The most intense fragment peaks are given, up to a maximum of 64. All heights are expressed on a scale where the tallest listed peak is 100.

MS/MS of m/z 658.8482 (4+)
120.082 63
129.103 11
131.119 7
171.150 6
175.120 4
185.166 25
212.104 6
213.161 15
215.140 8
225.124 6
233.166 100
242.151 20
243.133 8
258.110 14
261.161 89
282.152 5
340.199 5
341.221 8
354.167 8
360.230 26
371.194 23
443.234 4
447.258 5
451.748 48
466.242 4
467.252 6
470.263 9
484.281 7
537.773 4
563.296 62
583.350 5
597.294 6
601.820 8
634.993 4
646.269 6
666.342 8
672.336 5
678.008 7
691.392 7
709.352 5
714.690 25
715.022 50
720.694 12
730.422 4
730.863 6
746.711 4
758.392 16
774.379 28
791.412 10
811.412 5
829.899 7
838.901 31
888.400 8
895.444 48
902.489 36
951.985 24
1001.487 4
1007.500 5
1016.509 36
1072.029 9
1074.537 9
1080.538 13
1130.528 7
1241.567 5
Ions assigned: y1 at 175.120; y4 at 466.242; y5 at 563.296; y5++ at 282.152; y6 at 691.392; y8 at 902.489; y8++ at 451.748; y10 at 1074.537; y10++ at 537.773; y11++ at 601.820; y12++ at 666.342; y13++ at 730.863; y14++ at 774.379; y15++ at 838.901; y16++ at 895.444; y16+++ at 597.294; y17++ at 951.985; y17+++ at 634.993; y18++ at 1016.509; y18+++ at 678.008; y19++ at 1080.538; y19+++ at 720.694; y20+++ at 758.392; y21+++ at 791.412; b2 at 261.161; b3 at 360.230; b6 at 730.422; y8-NH3++ at 443.234; y15-H2O++ at 829.899; y18-H2O++ at 1007.500; y19-NH3++ at 1072.029; a2 at 233.166; int. LV-CO at 185.166; int. PN at 212.104; int. LV at 213.161; int. LQ at 242.151; int. QE at 258.110; int. PNK at 340.199; int. VLQ at 341.221; int. LQE at 371.194; int. VLQE at 470.263; int. LQEI at 484.281; Imm-F at 120.082
Peptide matches: {"FLVLQEILESEEKGDPNKPSGFR": "near certain, 99%"}
PTMs: none
Formula: C118H186N30O38
Monoisotopic mass: 2631.3544 Da
Error: +3.5 ppm
Cleavages seen: 17 of 22
Protein: PDZ and LIM domain protein 1 (PDLIM1, O00151)
Taxon: Homo sapiens
Order not fixed by the main ion series: F1-L2, G14-D15, P16-N17, S20-F22

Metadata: Species: Homo sapiens. MS2 fragmentation method: HCD.